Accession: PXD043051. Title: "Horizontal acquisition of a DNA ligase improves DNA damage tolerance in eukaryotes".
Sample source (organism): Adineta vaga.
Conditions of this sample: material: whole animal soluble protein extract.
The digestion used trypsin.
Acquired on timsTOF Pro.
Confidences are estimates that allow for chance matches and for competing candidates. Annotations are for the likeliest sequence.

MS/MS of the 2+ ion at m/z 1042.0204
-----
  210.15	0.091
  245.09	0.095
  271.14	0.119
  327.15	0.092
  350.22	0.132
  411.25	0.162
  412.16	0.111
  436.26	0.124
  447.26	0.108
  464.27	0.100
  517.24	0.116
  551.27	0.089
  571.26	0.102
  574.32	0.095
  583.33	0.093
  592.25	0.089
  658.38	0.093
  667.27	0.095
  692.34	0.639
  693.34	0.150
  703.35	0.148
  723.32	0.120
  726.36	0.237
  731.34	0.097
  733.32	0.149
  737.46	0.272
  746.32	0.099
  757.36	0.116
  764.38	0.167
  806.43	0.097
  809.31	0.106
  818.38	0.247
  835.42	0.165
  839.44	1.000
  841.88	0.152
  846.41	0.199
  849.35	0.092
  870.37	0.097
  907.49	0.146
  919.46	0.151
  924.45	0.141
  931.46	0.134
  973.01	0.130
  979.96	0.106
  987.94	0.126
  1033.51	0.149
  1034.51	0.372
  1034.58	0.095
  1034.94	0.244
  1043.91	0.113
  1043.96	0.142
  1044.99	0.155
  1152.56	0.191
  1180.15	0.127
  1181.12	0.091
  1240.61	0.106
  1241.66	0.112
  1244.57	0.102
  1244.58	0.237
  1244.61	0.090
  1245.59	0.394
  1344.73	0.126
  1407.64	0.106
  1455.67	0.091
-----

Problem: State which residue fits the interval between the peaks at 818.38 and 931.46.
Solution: That is a gap of 113.08, so it matches leucine or isoleucine (L/I) (residue mass 113.08).

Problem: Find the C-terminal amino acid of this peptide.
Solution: Arginine, i.e. R.

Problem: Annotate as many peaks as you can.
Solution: 350.22 = b3; 411.25 = y3; 464.27 = b4; 574.32 = y4; 703.35 = y5; 726.36 = b6; 818.38 = y6; 839.44 = b7; 919.46 = b8-NH3; 931.46 = y7; 1033.51 = prec-NH3++; 1152.56 = b10; 1244.58 = y10; 1455.67 = y12-NH3

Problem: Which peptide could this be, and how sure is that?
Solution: HVINFDLPTDIDEYVHR
Match probability: 99%

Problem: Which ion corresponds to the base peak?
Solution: m/z 839.44 is assigned as b7, that is, the first 7 residues (HVINFDL), charge 1+.